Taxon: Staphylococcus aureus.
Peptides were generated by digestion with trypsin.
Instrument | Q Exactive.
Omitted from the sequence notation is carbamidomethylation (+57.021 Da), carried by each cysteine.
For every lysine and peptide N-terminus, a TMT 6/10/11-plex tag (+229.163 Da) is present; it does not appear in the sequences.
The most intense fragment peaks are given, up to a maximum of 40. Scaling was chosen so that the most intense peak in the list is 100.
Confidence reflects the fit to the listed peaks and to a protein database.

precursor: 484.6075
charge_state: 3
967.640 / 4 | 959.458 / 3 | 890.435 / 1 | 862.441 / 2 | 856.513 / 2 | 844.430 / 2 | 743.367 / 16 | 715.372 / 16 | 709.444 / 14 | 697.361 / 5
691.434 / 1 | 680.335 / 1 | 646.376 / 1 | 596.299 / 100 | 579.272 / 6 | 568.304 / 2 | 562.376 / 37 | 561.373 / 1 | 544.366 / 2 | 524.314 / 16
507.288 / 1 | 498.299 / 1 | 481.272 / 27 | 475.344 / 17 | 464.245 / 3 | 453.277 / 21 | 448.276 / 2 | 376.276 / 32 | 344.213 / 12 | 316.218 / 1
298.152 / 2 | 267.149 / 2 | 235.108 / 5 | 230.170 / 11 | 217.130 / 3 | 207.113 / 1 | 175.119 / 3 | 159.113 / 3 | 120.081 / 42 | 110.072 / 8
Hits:
1. NHDFFSVK 99%
Calculated monoisotopic mass: 1450.7974 Da
Precursor mass error: +2.2 ppm
Order taken from the database: none
Fragment annotation: 596.299 is b3, 120.081 is F immonium, 562.376 is y3, 376.276 is y1, 481.272 is b2, 453.277 is a2, 475.344 is y2, 715.372 is a4, 743.367 is b4, 709.444 is y4, 344.213 is b1, 230.170 is cleaved tag, 110.072 is H immonium, 579.272 is b3-NH3, 235.108 is internal-FS, 464.245 is b2-NH3, 959.458 is b6-H2O, 862.441 is a5, 856.513 is y5, 544.366 is y3-H2O, 568.304 is a3, 316.218 is a1, 207.113 is internal-FS-CO, 890.435 is b5, 691.434 is y4-H2O